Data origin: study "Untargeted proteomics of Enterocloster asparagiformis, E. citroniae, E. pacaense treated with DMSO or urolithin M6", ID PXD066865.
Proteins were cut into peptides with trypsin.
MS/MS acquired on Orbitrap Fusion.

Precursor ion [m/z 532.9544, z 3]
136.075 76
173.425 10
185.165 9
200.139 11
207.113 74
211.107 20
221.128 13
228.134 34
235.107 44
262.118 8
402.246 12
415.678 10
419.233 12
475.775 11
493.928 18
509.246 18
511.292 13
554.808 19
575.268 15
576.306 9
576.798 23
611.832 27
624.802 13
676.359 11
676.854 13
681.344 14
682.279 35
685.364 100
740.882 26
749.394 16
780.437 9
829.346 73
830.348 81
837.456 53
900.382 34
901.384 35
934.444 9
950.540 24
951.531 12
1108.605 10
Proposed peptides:
* VQFNSAIGSYKGGLR (0.99)
Mods: none; Elemental formula: C71H113N21O21; Precursor mass error: -0.4 ppm; Matched intensity: 48%; Bond coverage: 9 of 14; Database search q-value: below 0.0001
Labelled peaks: 136.08 imm(Y), 200.14 a2, 211.11 b2-NH3, 228.13 b2, 262.12 int. FN, 402.25 y4, 419.23 y8^2+, 475.78 y9^2+, 511.29 y10^2+, 554.81 y11^2+, 611.83 y12^2+, 676.36 y13-H2O^2+, 676.85 y13-NH3^2+, 685.36 y13^2+, 740.88 y14-NH3^2+, 749.39 y14^2+, 780.44 y7, 837.46 y8, 950.54 y9, 1108.61 y11